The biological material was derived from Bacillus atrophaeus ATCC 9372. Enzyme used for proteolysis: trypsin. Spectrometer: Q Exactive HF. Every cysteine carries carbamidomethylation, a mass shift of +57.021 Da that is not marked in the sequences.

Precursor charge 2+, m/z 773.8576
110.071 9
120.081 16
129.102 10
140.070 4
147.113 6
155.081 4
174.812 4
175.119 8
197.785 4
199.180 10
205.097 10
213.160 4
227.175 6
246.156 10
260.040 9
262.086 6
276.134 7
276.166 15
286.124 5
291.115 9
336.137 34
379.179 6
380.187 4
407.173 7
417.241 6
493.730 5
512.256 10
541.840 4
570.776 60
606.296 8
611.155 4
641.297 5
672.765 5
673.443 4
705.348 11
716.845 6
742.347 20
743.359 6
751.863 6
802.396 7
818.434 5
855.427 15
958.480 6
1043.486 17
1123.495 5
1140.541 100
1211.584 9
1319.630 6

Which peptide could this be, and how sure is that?
FGMAPGMLTEHEAR
ID confidence: 99%

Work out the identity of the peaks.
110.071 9 imm. H
120.081 16 imm. F
129.102 10 ?
140.070 4 ?
147.113 6 ?
155.081 4 internal PG
174.812 4 ?
175.119 8 y1
197.785 4 ?
199.180 10 ?
205.097 10 b2
213.160 4 ?
227.175 6 ?
246.156 10 y2
260.040 9 ?
262.086 6 ?
276.134 7 ?
276.166 15 ?
286.124 5 internal PGM
291.115 9 ?
336.137 34 b3
379.179 6 a4
380.187 4 ?
407.173 7 b4
417.241 6 ?
493.730 5 y8^2
512.256 10 y4
541.840 4 ?
570.776 60 y10^2
606.296 8 y11^2
611.155 4 ?
641.297 5 y5
672.765 5 ?
673.443 4 ?
705.348 11 ?
716.845 6 ?
742.347 20 y6
743.359 6 ?
751.863 6 ?
802.396 7 ?
818.434 5 ?
855.427 15 y7
958.480 6 ?
1043.486 17 y9
1123.495 5 ?
1140.541 100 y10
1211.584 9 y11
1319.630 6 ?